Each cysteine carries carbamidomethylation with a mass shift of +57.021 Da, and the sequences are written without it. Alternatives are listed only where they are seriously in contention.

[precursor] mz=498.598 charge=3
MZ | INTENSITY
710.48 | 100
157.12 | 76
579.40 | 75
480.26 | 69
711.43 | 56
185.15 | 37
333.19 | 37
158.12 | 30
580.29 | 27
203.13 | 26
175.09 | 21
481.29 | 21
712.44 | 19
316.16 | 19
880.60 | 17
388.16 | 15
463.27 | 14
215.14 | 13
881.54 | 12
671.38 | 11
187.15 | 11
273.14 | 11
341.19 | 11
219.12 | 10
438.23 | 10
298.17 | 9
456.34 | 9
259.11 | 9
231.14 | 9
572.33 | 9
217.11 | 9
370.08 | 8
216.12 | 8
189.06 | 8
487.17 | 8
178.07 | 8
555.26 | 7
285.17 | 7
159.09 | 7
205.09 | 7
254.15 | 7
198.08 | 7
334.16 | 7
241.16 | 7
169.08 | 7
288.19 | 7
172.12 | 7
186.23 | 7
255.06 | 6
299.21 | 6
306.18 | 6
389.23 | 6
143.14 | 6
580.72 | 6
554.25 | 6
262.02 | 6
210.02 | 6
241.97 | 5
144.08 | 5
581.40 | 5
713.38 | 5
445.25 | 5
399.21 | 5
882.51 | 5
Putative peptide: AIVDTNGIMVFGTR
ID confidence: 0.99
Modifications: none
Explained intensity: 61%
Backbone bonds with an ion: 9 of 13
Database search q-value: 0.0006
Measured neutral mass: 1492.772 Da
Assigned peaks: 157.12 (a2 or y1-H2O), 175.09 (y1), 185.15 (b2), 259.11 (y2-NH3), 316.16 (y3-NH3), 333.19 (y3), 399.21 (b4), 463.27 (y4-NH3), 480.26 (y4), 481.29 (y4+i), 572.33 (b11-H2O(2+)), 579.40 (y5), 580.29 (y5+i), 671.38 (b7), 710.48 (y6), 711.43 (y6+i), 880.60 (y8), 881.54 (y8+i)

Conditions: Enzyme used for proteolysis: trypsin. Fragmentation type: HCD. Expect fragment mass errors of up to 0.5 m/z.